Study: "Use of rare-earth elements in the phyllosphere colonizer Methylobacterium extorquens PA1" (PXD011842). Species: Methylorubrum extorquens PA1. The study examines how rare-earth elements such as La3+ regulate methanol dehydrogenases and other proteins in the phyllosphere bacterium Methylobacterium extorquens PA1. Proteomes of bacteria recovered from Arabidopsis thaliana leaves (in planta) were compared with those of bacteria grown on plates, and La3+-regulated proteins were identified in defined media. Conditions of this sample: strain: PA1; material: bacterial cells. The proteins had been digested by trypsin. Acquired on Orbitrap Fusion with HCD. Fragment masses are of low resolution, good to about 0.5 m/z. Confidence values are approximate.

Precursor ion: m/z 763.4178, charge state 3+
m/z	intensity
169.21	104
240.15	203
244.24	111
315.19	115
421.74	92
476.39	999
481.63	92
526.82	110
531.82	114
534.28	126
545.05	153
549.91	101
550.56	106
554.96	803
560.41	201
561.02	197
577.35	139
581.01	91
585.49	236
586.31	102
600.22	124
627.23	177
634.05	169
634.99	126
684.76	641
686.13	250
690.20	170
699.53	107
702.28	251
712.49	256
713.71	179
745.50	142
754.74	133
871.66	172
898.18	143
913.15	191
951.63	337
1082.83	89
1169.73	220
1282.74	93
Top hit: KKLEQQGSAGAAPAPAAPAASAAPK, 90%
Modifications: none; Chemical formula: C99H166N30O32; Precursor error: +1.4 ppm; Share of listed intensity explained: 38%; Bonds covered: 7 of 24; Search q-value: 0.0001; Protein match: Invasion-associated locus B family protein (BK022_24090, A0A1S1P127); Position in protein: 243-267; Taxon: Methylorubrum extorquens; Neutral mass: 2287.232 Da; Order not shown by the fragments: K1-A11, P15-A17, P18-A22, P24-K25
Annotated peaks:
240.15 → b2-17
244.24 → y2
315.19 → y3
476.39 → y11^2
549.91 → b11^2
560.41 → y13^2
585.49 → b12^2
634.05 → b13^2
712.49 → y8
871.66 → a8
951.63 → y11
1169.73 → b12